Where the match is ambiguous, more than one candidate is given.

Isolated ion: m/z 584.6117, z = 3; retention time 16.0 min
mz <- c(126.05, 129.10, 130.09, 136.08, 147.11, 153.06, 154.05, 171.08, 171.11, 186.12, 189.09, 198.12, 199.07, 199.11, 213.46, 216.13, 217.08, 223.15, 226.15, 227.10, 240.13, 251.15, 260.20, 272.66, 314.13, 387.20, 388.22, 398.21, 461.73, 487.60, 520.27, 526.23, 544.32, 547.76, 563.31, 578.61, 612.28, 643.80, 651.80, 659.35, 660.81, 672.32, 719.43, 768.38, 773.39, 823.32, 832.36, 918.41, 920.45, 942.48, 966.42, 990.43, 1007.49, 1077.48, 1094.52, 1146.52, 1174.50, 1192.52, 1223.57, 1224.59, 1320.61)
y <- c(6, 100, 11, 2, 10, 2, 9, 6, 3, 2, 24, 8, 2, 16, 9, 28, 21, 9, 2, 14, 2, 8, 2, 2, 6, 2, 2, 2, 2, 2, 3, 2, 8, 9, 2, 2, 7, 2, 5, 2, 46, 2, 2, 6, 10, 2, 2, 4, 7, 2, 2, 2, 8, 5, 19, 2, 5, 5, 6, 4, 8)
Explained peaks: {"y1": 147.11, "y4": 388.22, "y5": 544.32, "y5(2+)": 272.66, "y6": 659.35, "y7": 773.39, "y7(2+)": 387.20, "y8": 920.45, "y9": 1007.49, "y10": 1094.52, "y10(2+)": 547.76, "y11": 1223.57, "y11(2+)": 612.28, "y12": 1320.61, "y12(2+)": 660.81, "y14(2+)": 768.38, "b2": 217.08, "b8": 832.36, "y1-18": 129.10, "y1-17": 130.09, "y2-18": 216.13, "y10-17": 1077.48, "y12-18(2+)": 651.80, "b2-18": 199.07, "a2": 189.09, "p-18(3+)": 578.61, "internal-PE-28": 199.11, "internal-KP": 226.15, "internal-PE": 227.10, "internal-PES": 314.13, "internal-RGPS": 398.21}
Candidate sequences: {"SESKPESSFNDRGPSK": "99%"}
Theoretical neutral mass: 1750.8122 Da; Precursor mass error: +0.6 ppm; Share of listed intensity explained: 78%; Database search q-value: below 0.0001; Protein match: RRM domain-containing protein (DPMN_076466, A0A9D4BQJ2); Species: Dreissena polymorpha

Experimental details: The analysed material came from Dreissena polymorpha. Proteolysis was carried out with trypsin. Analysis was carried out on Q Exactive.